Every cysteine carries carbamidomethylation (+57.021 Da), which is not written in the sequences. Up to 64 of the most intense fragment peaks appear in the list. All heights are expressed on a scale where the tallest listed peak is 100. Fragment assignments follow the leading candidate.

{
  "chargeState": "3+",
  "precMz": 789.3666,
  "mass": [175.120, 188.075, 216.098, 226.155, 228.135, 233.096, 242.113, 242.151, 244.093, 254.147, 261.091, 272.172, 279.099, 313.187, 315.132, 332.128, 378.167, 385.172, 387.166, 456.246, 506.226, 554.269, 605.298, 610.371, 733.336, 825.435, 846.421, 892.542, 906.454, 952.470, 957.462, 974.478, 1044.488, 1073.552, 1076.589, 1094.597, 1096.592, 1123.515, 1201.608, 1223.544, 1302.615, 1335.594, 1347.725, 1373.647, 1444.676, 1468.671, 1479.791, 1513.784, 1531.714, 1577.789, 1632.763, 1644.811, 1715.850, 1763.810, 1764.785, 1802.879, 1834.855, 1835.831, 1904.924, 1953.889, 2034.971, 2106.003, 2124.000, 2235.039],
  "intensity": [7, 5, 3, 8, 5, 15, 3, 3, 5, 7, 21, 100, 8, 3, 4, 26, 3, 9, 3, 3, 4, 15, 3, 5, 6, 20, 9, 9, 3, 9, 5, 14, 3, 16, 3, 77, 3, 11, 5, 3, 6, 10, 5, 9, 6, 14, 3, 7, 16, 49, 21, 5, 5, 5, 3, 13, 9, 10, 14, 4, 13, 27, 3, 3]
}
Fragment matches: 175.120 (y1 +R), 272.172 (y2 +P), 825.435 (y7), 1644.811 (y14), 1715.850 (y15 +A), 1802.879 (y16 +S), 952.470 (y17(2+) +T), 2034.971 (y18 +M), 2106.003 (y19 +A), 2235.039 (y20 +E), 261.091 (b2 +ME), 332.128 (b3 +A), 233.096 (a2), 385.172 (internal TDPA), 554.269 (internal PANRD)
Peptide call: MEAMTSAAQYIQTDPANRDPR (prob. 99%)
Molecular formula: C97H156N30O35S2
Calculated mass: 2365.0791 Da
Explained intensity: 40%
Cleavages seen: 10 of 20
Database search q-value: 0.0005
Protein: Gelsolin (gsna, A0A8M9P366)
Residues: 677-697
Protein's organism: Danio rerio
Neutral mass: 2365.078 Da
Order not shown by the fragments: A8-D14, P15-D19

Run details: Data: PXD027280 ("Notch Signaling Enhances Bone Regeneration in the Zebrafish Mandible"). Species of origin: Danio rerio. The digesting enzyme was trypsin. Spectra from Q Exactive HF. Note that fragments of known charge are reported as if singly charged.